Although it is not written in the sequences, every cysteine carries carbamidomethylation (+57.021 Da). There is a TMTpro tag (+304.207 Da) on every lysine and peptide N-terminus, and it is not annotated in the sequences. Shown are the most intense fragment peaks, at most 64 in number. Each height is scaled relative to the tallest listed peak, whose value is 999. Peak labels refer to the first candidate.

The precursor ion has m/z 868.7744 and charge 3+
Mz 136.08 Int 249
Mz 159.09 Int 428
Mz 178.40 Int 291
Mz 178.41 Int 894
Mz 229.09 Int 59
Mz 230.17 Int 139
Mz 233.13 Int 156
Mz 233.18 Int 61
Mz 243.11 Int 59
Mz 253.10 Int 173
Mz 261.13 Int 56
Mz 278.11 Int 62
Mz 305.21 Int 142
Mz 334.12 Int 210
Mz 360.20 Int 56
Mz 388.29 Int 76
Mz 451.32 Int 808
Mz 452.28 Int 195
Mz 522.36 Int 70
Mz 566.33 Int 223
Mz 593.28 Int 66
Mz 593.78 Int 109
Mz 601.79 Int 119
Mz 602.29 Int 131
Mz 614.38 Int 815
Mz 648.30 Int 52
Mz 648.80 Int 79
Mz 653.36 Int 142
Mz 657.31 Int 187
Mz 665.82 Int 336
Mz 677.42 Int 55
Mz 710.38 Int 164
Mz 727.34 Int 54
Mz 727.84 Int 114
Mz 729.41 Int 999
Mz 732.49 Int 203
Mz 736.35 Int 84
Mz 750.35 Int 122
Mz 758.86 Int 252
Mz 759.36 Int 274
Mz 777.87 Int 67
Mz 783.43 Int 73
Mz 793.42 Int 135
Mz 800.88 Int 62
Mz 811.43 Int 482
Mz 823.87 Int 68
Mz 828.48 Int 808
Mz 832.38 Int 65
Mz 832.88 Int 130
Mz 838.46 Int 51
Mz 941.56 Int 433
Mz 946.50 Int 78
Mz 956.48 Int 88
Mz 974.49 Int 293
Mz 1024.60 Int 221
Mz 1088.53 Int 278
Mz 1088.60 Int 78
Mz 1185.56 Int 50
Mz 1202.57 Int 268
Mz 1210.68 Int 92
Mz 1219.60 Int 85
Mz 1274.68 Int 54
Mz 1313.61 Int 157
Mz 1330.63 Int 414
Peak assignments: 136.08 -> Imm-Y; 159.09 -> Imm-W; 229.09 -> NN internal; 233.13 -> M(+15.99)I-CO internal; 243.11 -> NQ internal; 261.13 -> M(+15.99)I internal; 278.11 -> YN internal; 305.21 -> whole tag; 334.12 -> WM(+15.99) internal; 360.20 -> M(+15.99)IV internal; 451.32 -> y1; 452.28 -> b1; 566.33 -> b2; 614.38 -> y2; 653.36 -> b3; 710.38 -> b4; 729.41 -> y3; 783.43 -> a5; 793.42 -> b5-H2O; 811.43 -> b5; 828.48 -> y4; 941.56 -> y5; 946.50 -> a6; 956.48 -> b6-H2O; 974.49 -> b6; 1024.60 -> y6-CH4SO; 1088.53 -> b7; 1088.60 -> y6; 1185.56 -> b8-NH3; 1202.57 -> b8; 1210.68 -> y7-CH4SO; 1274.68 -> y7; 1313.61 -> b9-NH3; 1330.63 -> b9
Ranking:
#1 FNSGTYNNQWM(+15.99)IVDYK - very high, 99%
Formula: C106[13C]14H176N24[15N]4O34S; Theoretical neutral mass: 2603.2976 Da; Source protein: Putative phospholipase B-like 2 (PLBD2, Q8NHP8); Protein's organism: Homo sapiens; Observed mass: 2603.301 Da

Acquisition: Taxon: Homo sapiens. The sample: strain: HCT116; material: cell lysate; extract: soluble fraction after 48-58 °C heat gradient; multiplexed treatments: water control, O-acetyl-ADP-ribose, ADP-ribose, nicotinamide, NAD, AMP (1 mM each). The proteins were cleaved with trypsin. Instrument: Orbitrap Fusion Lumos, HCD.